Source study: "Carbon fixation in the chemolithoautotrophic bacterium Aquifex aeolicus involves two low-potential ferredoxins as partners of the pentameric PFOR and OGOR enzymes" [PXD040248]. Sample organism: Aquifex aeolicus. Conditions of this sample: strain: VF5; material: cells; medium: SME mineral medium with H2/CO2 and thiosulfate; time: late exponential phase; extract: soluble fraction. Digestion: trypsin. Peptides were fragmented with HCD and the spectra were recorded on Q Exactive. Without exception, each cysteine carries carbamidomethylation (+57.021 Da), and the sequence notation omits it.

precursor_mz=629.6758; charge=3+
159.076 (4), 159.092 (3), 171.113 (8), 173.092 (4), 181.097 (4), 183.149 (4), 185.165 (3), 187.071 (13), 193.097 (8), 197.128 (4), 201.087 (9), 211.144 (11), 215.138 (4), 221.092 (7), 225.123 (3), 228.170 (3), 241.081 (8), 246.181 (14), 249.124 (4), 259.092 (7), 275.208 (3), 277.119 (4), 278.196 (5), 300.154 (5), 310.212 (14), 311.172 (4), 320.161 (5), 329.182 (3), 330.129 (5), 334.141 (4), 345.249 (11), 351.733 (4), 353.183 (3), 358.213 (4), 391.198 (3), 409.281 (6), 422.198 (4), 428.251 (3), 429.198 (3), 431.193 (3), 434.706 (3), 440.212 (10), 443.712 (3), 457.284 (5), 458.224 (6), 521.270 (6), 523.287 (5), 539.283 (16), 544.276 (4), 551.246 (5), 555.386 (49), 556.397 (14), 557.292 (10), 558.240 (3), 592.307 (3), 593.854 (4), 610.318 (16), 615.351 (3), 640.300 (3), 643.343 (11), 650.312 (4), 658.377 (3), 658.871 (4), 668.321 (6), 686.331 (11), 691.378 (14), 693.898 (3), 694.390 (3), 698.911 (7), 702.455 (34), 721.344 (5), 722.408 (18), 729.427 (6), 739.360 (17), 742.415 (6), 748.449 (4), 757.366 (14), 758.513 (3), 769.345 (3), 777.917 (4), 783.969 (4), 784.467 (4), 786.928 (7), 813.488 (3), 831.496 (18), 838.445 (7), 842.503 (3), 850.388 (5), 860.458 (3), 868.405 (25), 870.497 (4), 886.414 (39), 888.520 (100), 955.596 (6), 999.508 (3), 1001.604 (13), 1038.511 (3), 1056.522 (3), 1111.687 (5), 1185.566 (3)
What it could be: {"EAKEVAEELGEFPLVVK": "very strong"}
Chemical formula: C86H139N19O28 | Calculated mass: 1886.0037 Da | Matched intensity: 68% | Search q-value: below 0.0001 | Precursor neutral mass: 1886.006 Da | Order taken from the database: E1-A2, A6-E7, P13-L14, V16-K17
Fragment ions: y_2 = 246.18, y_3 = 345.25, y_5 = 555.39, y_5(2+) = 278.20, y_6 = 702.46, y_6(2+) = 351.73, y_7 = 831.50, y_8 = 888.52, y_9 = 1001.60, b_2 = 201.09, b_3 = 329.18, b_4 = 458.22, b_5 = 557.29, b_7 = 757.37, b_8 = 886.41, b_8(2+) = 443.71, b_9 = 999.51, b_10 = 1056.52, b_11 = 1185.57, y_2-18 = 228.17, y_7-18 = 813.49, b_3-18 = 311.17, b_4-18 = 440.21, b_5-18 = 539.28, b_6-18 = 610.32, b_7-18 = 739.36, b_8-18 = 868.41, b_8-18(2+) = 434.71, b_10-18 = 1038.51, a_2 = 173.09, internal GE-28 = 159.08, internal VA = 171.11, internal PL-28 = 183.15, internal GE = 187.07, internal PL = 211.14, internal EE-18 = 241.08, internal EF-28 = 249.12, internal EE = 259.09, internal EF = 277.12, internal EVA = 300.15, internal PLV = 310.21, internal AEE = 330.13, internal GEF = 334.14, internal FPL = 358.21, internal PLVV = 409.28, internal AKEV = 428.25, internal EVAE = 429.20, internal GEFP = 431.19, internal FPLV = 457.28